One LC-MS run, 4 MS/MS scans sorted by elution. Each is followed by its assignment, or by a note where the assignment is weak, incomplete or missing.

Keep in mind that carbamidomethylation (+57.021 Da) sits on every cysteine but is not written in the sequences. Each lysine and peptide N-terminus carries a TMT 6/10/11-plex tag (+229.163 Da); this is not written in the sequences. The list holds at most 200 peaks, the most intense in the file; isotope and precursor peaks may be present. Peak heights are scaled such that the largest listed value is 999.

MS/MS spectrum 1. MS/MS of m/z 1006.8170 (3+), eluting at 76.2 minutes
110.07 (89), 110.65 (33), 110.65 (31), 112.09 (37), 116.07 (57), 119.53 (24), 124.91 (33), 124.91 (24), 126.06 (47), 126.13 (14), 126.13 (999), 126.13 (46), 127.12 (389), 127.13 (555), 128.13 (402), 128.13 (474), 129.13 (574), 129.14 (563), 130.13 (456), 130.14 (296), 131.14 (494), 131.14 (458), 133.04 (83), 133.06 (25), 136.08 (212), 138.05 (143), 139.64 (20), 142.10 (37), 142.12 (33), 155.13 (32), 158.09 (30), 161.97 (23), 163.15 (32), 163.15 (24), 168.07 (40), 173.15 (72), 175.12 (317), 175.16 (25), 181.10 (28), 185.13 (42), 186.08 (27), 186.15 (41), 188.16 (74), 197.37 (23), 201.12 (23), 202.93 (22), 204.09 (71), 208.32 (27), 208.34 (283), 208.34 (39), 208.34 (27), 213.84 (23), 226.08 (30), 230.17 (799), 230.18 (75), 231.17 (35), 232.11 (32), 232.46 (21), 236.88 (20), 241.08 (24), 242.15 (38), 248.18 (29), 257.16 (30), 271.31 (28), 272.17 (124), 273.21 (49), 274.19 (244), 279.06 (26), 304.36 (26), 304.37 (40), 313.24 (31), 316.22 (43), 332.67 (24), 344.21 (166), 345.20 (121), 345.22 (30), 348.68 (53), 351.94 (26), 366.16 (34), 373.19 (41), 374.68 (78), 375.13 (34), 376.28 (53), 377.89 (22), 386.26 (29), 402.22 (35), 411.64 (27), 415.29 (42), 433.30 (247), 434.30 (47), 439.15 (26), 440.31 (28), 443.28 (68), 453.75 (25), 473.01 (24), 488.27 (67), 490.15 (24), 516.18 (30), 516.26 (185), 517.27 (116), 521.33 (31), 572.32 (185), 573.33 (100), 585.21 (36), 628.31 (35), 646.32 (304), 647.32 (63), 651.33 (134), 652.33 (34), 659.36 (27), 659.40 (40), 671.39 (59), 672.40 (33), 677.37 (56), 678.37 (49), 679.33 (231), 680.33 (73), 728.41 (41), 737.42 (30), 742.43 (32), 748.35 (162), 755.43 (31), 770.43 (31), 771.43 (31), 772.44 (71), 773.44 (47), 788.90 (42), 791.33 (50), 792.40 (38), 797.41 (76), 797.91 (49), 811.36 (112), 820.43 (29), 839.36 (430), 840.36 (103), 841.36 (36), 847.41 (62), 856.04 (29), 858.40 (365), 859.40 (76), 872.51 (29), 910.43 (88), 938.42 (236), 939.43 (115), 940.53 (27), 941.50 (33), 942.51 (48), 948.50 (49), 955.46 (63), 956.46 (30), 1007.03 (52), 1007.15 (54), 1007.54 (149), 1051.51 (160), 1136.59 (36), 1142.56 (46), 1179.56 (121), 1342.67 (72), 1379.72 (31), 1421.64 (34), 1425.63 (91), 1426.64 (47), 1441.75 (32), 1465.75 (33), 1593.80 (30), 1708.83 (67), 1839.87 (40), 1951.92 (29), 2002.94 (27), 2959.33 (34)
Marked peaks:
imm R-NH3: 112.09
reporter ion: 126.13
reporter ion: 126.13
reporter ion: 126.13
reporter ion: 127.12
reporter ion: 127.13
reporter ion: 128.13
reporter ion: 128.13
reporter ion: 129.13
reporter ion: 129.14
reporter ion: 130.13
reporter ion: 130.14
reporter ion: 131.14
reporter ion: 131.14
imm C(cam): 133.04
imm Y: 136.08
y1-NH3: 158.09
y1: 175.12
tag ion: 230.17
tag ion M+1: 231.17
internal-LQ: 242.15
y2-NH3: 257.16
y2: 274.19
b1: 345.20
internal-CVL: 373.19
internal-QMD: 375.13
b2: 402.22
a3: 488.27
b3: 516.26
y4: 517.27
internal-YK: 521.33
internal-PDENE: 585.21
y5-H2O: 628.31
y5: 646.32
y5 M+1: 647.32
a4: 651.33
a4 M+1: 652.33
b4: 679.33
b4 M+1: 680.33
y11-NH3^2: 788.90
y11^2: 797.41
y11^2 M+1: 797.91
a5: 811.36
b5: 839.36
b5 M+1: 840.36
b5 M+2: 841.36
y7: 858.40
y7 M+1: 859.40
a6: 910.43
b6: 938.42
b6 M+1: 939.43
b7: 1051.51
b8: 1179.56
b10: 1425.63
b10 M+1: 1426.64
y10: 1465.75
y11: 1593.80
y12: 1708.83
y13: 1839.87
Peptide: N[+0.9840]GNYCVLQMDQSYKPDENEVR - 0.98
PTMs: deamidation on N1 | Molecular formula: C122[13C]8H202N32[15N]2O44S2 | Bond coverage: 16 of 20 | Neutral mass: 3017.429 Da | Order taken from the database: S12-K14, P15-D16, N18-E19

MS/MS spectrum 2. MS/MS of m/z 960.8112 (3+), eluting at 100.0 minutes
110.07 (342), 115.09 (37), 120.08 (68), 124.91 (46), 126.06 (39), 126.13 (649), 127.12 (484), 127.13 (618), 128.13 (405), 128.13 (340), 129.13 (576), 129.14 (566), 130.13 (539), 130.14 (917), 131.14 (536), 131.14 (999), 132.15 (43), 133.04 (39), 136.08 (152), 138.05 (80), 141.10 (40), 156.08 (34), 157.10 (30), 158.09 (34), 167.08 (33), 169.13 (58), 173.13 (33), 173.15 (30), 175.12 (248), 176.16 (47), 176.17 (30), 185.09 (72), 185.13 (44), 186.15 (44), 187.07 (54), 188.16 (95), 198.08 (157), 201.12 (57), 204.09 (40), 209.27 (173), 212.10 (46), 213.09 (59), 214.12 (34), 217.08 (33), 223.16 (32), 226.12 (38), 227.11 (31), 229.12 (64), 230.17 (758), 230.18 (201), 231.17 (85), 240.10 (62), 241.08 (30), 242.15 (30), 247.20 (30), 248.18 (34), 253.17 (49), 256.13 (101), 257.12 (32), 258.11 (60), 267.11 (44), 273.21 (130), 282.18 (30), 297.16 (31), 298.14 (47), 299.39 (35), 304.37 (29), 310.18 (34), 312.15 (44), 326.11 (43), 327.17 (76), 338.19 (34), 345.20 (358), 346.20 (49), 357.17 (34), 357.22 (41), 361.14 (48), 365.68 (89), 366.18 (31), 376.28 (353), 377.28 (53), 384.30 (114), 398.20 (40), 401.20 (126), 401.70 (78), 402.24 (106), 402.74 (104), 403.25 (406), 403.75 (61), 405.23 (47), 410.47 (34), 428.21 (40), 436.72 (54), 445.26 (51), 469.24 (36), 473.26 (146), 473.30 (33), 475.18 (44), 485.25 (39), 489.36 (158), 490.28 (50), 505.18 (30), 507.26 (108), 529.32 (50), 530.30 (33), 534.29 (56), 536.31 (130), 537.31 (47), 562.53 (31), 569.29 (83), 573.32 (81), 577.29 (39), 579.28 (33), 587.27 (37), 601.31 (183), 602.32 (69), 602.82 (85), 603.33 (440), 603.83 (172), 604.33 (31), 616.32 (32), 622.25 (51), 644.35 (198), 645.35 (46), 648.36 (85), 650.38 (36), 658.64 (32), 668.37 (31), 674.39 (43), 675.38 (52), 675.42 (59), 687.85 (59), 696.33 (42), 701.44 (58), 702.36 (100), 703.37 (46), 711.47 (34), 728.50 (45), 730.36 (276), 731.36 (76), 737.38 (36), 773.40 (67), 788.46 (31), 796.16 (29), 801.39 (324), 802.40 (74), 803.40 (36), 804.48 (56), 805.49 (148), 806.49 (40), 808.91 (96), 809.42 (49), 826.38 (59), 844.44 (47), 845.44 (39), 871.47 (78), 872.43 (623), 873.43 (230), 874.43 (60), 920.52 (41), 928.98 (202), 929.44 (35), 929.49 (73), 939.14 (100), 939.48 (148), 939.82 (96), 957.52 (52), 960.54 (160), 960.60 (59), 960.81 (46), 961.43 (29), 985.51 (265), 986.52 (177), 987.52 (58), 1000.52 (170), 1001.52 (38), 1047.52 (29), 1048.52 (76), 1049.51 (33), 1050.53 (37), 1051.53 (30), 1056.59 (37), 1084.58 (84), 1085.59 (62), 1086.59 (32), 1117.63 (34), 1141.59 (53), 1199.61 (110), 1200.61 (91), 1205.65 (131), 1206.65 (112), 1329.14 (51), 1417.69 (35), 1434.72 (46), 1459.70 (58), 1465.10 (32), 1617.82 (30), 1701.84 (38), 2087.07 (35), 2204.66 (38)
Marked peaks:
reporter ion: 126.13
reporter ion: 127.12
reporter ion: 127.13
reporter ion: 128.13
reporter ion: 128.13
reporter ion: 129.13
reporter ion: 129.14
reporter ion: 130.13
reporter ion: 130.14
reporter ion: 131.14
reporter ion: 131.14
reporter ion M+1: 132.15
imm C(cam): 133.04
tag ion: 230.17
tag ion M+1: 231.17
y3-NH3^2: 338.19
b1: 345.20
b1 M+1: 346.20
y1: 376.28
y1 M+1: 377.28
y4^2: 403.25
y4^2 M+1: 403.75
a2: 445.26
b2: 473.26
y2: 536.31
y2 M+1: 537.31
a3: 573.32
b3: 601.31
b3 M+1: 602.32
y8^2: 603.33
y8^2 M+1: 603.83
y8^2 M+2: 604.33
y3-H2O: 674.39
y3-NH3: 675.38
a4: 702.36
a4 M+1: 703.37
b4: 730.36
b4 M+1: 731.36
a5: 773.40
y4-NH3: 788.46
b5: 801.39
b5 M+1: 802.40
y19^3: 803.40
y4: 805.49
y4 M+1: 806.49
a6: 844.44
a6 M+1: 845.44
b6: 872.43
b6 M+1: 873.43
b6 M+2: 874.43
y5: 920.52
a7: 957.52
prec^3: 960.81
b7: 985.51
b7 M+1: 986.52
b7 M+2: 987.52
a8: 1056.59
b8: 1084.58
b8 M+1: 1085.59
b8 M+2: 1086.59
b9: 1199.61
b9 M+1: 1200.61
y8: 1205.65
y8 M+1: 1206.65
y10-H2O: 1417.69
y12-CH4SO: 1617.82
y17-CH4SO: 2087.07
Peptide: DQQEAALVDM[+15.9949]VN[+0.9840]DGVEDLRCK - 0.50 / DQQEAALVDM[+15.9949]VNDGVEDLRCK as its M+1 isotope - 0.40
Either deamidation, or the instrument picked a heavier isotope.
Neutral mass: 2879.412 Da

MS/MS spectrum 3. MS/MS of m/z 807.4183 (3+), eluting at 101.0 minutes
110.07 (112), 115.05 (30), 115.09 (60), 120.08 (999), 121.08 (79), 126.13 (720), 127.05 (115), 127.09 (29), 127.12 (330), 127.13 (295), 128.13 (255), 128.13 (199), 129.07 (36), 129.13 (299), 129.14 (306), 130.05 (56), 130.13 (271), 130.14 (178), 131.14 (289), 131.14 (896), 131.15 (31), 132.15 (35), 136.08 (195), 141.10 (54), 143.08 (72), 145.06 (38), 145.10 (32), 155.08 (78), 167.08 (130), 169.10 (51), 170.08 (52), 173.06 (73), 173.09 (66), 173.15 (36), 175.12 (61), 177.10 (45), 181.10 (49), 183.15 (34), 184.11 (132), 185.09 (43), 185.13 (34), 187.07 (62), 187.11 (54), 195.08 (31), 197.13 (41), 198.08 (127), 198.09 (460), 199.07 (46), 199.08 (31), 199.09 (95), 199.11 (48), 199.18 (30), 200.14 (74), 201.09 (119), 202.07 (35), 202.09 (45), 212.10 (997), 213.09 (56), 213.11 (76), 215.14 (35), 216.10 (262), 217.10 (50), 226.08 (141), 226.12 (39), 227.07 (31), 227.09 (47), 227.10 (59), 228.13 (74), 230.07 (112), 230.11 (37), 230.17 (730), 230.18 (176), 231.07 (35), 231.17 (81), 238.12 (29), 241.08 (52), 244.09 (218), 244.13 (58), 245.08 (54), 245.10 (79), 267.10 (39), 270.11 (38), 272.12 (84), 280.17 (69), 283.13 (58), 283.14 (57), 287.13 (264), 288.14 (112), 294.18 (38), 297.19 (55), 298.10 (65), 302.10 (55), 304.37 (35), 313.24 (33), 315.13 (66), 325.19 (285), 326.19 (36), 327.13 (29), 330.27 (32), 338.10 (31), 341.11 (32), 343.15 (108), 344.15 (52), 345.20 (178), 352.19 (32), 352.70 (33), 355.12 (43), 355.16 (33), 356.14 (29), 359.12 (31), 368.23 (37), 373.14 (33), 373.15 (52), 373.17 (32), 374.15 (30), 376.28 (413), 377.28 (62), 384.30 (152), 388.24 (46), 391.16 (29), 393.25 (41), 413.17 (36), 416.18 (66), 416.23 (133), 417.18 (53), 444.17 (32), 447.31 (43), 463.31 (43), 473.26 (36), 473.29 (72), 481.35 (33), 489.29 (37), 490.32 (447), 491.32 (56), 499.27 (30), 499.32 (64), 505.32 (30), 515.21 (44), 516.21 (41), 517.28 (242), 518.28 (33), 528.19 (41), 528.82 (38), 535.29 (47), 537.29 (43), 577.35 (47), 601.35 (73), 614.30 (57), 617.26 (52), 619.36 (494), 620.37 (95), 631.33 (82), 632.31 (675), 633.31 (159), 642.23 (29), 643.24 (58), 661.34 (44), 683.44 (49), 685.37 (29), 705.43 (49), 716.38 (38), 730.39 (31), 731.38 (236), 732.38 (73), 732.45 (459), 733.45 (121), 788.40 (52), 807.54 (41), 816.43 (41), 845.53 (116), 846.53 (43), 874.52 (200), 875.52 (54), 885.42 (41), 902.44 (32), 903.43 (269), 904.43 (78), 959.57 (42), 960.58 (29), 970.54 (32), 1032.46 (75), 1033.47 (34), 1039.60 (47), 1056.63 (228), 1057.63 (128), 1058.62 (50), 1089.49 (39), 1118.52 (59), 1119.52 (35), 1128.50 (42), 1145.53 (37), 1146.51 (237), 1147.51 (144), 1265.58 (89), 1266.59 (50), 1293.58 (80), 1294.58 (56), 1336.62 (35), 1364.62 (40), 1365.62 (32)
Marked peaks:
internal-GG: 115.05
imm F: 120.08
imm F M+1: 121.08
reporter ion: 126.13
reporter ion: 127.12
reporter ion: 127.13
reporter ion: 128.13
reporter ion: 128.13
reporter ion: 129.13
reporter ion: 129.14
reporter ion: 130.13
reporter ion: 130.14
reporter ion: 131.14
reporter ion: 131.14
reporter ion: 131.15
reporter ion M+1: 132.15
internal-AP-CO: 141.10
internal-GD-CO: 145.06
internal-AT-CO: 145.10
internal-AT-H2O: 155.08
internal-AP: 169.10
internal-GD: 173.06
internal-AT: 173.09
internal-PN-CO: 184.11
internal-EG: 187.07
internal-NI-CO: 200.14
internal-PN: 212.10
internal-PN M+1: 213.11
internal-EN-CO: 216.10
internal-EN-CO M+1: 217.10
internal-EN-H2O: 226.08
internal-DE-H2O: 227.07
internal-EN-H2O M+1: 227.09
internal-NI: 228.13
tag ion: 230.17
tag ion M+1: 231.17
internal-EN: 244.09
internal-DE: 245.08
internal-EN M+1: 245.10
internal-N[+0.9840]VG: 272.12
internal-APN: 283.14
internal-GDE: 302.10
internal-PNI: 325.19
internal-PNI M+1: 326.19
b1: 345.20
internal-GDEG: 359.12
internal-TN[+0.9840]VG: 373.17
y1: 376.28
y1 M+1: 377.28
a2: 388.24
internal-EGGF: 391.16
b2: 416.23
y2-NH3: 473.29
a3: 489.29
y2: 490.32
y2 M+1: 491.32
b3-H2O: 499.27
b3: 517.28
b3 M+1: 518.28
y7^2: 528.82
y3-H2O: 601.35
b4-H2O: 614.30
y3: 619.36
y3 M+1: 620.37
b4: 632.31
b4 M+1: 633.31
b5: 731.38
b5 M+1: 732.38
y4: 732.45
y4 M+1: 733.45
b6: 788.40
y5: 845.53
y5 M+1: 846.53
b7-H2O: 885.42
b7: 903.43
b7 M+1: 904.43
y6: 959.57
y6 M+1: 960.58
b8: 1032.46
b8 M+1: 1033.47
y7-NH3: 1039.60
y7: 1056.63
y7 M+1: 1057.63
y7 M+2: 1058.62
b9: 1089.49
a10: 1118.52
a10 M+1: 1119.52
b10-H2O: 1128.50
b10: 1146.51
b10 M+1: 1147.51
a11: 1265.58
a11 M+1: 1266.59
b11: 1293.58
b11 M+1: 1294.58
a12: 1336.62
b12: 1364.62
b12 M+1: 1365.62
Peptide: DATN[+0.9840]VGDEGGFAPNILENK - 0.99
PTMs: deamidation on N4 | Molecular formula: C99[13C]8H168N24[15N]2O37 | Bond coverage: 18 of 18 | Neutral mass: 2419.233 Da | Order taken from the database: none

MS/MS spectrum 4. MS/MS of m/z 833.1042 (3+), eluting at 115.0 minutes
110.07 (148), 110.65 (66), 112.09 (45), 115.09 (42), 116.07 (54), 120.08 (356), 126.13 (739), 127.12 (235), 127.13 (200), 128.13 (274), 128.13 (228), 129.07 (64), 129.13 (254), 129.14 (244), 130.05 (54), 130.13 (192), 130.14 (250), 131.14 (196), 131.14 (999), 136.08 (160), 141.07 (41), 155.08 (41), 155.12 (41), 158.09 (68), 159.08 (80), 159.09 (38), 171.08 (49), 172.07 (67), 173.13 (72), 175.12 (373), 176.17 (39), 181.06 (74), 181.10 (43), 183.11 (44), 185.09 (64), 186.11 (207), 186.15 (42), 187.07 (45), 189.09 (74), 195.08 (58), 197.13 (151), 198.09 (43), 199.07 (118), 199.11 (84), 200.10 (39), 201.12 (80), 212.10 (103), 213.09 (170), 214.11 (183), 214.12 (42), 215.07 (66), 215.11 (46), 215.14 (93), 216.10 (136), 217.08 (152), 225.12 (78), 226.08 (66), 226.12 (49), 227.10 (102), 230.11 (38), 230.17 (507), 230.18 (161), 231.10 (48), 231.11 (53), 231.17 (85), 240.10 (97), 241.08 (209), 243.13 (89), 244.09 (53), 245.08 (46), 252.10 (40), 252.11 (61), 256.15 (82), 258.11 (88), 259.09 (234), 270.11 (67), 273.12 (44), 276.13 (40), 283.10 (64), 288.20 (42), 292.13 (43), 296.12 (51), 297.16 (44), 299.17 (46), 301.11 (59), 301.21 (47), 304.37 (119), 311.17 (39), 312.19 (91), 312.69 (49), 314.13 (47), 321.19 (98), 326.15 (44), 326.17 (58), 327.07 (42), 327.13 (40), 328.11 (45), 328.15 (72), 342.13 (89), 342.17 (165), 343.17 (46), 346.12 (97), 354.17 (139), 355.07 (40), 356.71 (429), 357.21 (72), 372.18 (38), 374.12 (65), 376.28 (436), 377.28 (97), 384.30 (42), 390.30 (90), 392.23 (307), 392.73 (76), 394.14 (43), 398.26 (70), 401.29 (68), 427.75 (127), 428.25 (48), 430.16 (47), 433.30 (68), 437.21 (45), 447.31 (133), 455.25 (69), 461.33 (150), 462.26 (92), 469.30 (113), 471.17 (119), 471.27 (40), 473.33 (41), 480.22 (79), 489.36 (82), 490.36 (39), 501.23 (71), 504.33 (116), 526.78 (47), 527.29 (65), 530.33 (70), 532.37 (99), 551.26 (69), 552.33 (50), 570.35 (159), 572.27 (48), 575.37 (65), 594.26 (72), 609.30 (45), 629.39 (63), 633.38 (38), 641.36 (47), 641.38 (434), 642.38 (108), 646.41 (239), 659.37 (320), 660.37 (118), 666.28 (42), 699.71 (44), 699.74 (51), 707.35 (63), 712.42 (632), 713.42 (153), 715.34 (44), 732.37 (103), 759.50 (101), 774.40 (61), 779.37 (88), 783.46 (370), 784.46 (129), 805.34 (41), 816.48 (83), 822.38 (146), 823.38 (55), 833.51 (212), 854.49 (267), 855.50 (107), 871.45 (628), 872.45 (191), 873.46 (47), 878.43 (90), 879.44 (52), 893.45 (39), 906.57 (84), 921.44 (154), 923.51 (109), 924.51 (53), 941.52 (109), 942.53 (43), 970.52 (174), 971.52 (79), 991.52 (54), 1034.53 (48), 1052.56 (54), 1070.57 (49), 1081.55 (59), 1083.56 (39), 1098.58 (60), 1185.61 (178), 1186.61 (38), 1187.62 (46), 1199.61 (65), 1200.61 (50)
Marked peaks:
imm R-NH3: 112.09
reporter ion: 126.13
reporter ion: 127.12
reporter ion: 127.13
reporter ion: 128.13
reporter ion: 128.13
reporter ion: 129.13
reporter ion: 129.14
reporter ion: 130.13
reporter ion: 130.14
reporter ion: 131.14
reporter ion: 131.14
y1-NH3: 158.09
y1: 175.12
internal-AAS-H2O: 212.10
internal-AAA: 214.12
internal-AAS: 230.11
tag ion: 230.17
y2: 288.20
internal-SEE-H2O: 328.11
internal-PDE: 342.13
internal-SEE: 346.12
internal-EEL-H2O: 354.17
internal-EEL: 372.18
internal-DEE: 374.12
b2: 398.26
y3: 401.29
internal-LSQV: 428.25
b3: 469.30
internal-PDEE: 471.17
y4: 530.33
b4-H2O: 552.33
b4: 570.35
y5-H2O: 641.36
b5: 641.38
b5 M+1: 642.38
y5: 659.37
y5 M+1: 660.37
b6: 712.42
b6 M+1: 713.42
y6: 774.40
b7: 783.46
b7 M+1: 784.46
b8: 854.49
b8 M+1: 855.50
y7: 871.45
y7 M+1: 872.45
y7 M+2: 873.46
y16^2: 893.45
b9-H2O: 923.51
b9-H2O M+1: 924.51
b9: 941.52
b9 M+1: 942.53
y8: 970.52
y8 M+1: 971.52
b10-H2O: 1052.56
b10: 1070.57
y9-NH3: 1081.55
y9: 1098.58
y10: 1185.61
y10 M+1: 1186.61
y10 M+2: 1187.62
b11: 1199.61
b11 M+1: 1200.61
Peptide: PAATAAAASEELSQVPDEELLR - 0.99
PTMs: only the fixed ones | Molecular formula: C104[13C]4H178N27[15N]O39 | Bond coverage: 20 of 21 | Neutral mass: 2496.291 Da | Order taken from the database: P1-A2

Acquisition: Sample from Homo sapiens. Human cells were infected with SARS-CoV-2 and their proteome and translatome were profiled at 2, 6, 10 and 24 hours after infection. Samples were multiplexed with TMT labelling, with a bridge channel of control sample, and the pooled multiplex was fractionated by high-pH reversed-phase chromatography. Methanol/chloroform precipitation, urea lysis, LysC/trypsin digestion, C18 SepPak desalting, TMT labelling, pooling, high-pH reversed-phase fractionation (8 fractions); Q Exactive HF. Recorded for this sample: run type: fraction series; material: cells; fraction: 2. Protease for the digest: trypsin. Setup: Q Exactive HF, HCD.